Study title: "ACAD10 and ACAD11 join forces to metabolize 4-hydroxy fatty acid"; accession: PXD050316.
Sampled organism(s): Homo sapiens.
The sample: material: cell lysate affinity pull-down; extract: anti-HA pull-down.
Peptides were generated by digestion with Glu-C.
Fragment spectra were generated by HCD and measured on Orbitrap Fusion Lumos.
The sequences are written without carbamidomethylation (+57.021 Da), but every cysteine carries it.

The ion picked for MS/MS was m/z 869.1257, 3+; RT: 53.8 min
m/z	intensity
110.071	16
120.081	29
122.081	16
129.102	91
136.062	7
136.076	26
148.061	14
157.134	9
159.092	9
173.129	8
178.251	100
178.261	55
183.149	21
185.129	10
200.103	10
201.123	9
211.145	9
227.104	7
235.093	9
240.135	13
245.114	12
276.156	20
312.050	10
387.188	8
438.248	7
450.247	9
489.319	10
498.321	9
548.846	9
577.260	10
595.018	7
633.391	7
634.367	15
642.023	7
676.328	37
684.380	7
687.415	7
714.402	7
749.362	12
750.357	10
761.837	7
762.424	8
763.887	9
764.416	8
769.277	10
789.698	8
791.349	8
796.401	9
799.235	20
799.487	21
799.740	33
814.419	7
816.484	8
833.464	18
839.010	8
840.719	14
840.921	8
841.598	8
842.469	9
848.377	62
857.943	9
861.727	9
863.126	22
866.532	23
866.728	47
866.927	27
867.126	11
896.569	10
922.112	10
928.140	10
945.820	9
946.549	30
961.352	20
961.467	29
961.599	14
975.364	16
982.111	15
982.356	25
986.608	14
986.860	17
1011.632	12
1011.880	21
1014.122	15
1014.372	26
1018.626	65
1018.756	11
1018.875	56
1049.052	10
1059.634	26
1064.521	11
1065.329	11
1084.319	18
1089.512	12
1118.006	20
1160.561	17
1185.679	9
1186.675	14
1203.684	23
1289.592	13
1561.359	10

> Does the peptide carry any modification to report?
Negative.

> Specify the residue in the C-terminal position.
E (glutamate).

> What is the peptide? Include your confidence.
#1 AQLAHIQALISGIEAQLGDVRADSE | secure

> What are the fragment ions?
m/z 148.061: y1
m/z 235.093: y2
m/z 577.260: y5
m/z 676.328: y6
m/z 791.349: y7
m/z 848.377: y8
m/z 961.467: y9
m/z 1089.512: y10
m/z 1160.561: y11
m/z 1289.592: y12
m/z 200.103: b2
m/z 634.367: b6
m/z 762.424: b7
m/z 833.464: b8
m/z 946.549: b9
m/z 1059.634: b10
m/z 1203.684: b12
m/z 1185.679: b12-H2O
m/z 714.402: b14-H2O++
m/z 863.126: precursor-H2O+++
m/z 387.188: SGIE internal
m/z 450.247: QLAH internal
m/z 110.071: H immonium

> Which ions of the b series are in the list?
b2, b6, b7, b8, b9, b10 and b12.